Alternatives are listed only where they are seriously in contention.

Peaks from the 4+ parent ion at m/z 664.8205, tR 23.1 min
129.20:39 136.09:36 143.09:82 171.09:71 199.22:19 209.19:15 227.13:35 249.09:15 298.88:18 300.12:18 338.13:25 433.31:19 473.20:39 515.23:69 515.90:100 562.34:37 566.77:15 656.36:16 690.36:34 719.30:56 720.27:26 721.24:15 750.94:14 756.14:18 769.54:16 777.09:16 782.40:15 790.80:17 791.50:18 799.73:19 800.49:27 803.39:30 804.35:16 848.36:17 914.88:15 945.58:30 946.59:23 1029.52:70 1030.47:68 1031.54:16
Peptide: EAEKSGEATDGARPQALPEPMQESK
Estimated confidence: very likely, 90%
Lower-ranked matches: none found
Modified residues: none
Calculated mass: 2655.2446 Da
Share of listed intensity explained: 21%
Backbone bonds with an ion: 5 of 24
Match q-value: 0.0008
Source protein: Chromogranin-A (CHGA, P10645)
Position in protein: 138-162
Precursor neutral mass: 2655.253 Da
Interpreted peaks: y(6) (719.30) | y(8)^2 or y(4)-H2O (473.20) | y(1)-H2O (129.20) | y(8) (945.58) | y(6) 13C (720.27) | b(16)^2 (799.73) | y(13)^2 (756.14) | y(7) (848.36) | y(14)-H2O^2 (782.40)

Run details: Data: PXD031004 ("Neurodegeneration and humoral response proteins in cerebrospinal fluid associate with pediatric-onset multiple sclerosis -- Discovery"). Sampled organism(s): Homo sapiens. The peptides result from digestion with trypsin. Instrument of acquisition: Orbitrap Fusion. Fragments were measured at unit resolution, so match them within 0.5 m/z.